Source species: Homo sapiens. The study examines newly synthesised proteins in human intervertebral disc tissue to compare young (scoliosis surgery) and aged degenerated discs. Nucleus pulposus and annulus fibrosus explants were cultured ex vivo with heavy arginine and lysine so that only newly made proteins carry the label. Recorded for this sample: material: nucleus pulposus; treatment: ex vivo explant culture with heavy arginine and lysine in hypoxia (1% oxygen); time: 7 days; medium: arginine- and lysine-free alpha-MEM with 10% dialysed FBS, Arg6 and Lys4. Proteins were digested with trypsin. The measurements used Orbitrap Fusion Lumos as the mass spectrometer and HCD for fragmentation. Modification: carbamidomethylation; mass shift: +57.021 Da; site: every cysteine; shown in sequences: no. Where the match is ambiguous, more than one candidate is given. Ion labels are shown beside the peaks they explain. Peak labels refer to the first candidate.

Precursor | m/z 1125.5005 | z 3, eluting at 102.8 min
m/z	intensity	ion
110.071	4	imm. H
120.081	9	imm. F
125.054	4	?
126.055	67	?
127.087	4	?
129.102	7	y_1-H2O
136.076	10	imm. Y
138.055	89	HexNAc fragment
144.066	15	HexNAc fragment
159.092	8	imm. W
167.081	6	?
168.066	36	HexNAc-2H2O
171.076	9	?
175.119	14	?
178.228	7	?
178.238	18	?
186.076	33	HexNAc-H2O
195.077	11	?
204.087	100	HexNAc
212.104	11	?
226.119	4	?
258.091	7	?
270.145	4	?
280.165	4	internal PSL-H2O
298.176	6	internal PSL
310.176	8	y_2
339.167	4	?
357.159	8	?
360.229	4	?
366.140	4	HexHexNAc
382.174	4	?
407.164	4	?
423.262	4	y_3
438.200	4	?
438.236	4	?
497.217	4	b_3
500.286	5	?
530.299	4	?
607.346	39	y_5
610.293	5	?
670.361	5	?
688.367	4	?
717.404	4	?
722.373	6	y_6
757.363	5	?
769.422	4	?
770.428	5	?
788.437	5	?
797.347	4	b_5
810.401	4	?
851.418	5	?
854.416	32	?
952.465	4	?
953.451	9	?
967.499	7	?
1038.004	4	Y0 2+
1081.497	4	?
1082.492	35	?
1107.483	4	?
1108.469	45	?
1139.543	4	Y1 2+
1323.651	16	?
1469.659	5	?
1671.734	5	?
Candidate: YFWYHN[Glycan:HexNAc4Hex3]DTLLDPSLYK picked at isotope +1 [90%]
Molecular formula: C151H217N25O62
Share of listed intensity explained: 49%
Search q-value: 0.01
Source protein: Cartilage intermediate layer protein 1 (CILP, O75339)
Position in protein: 341-356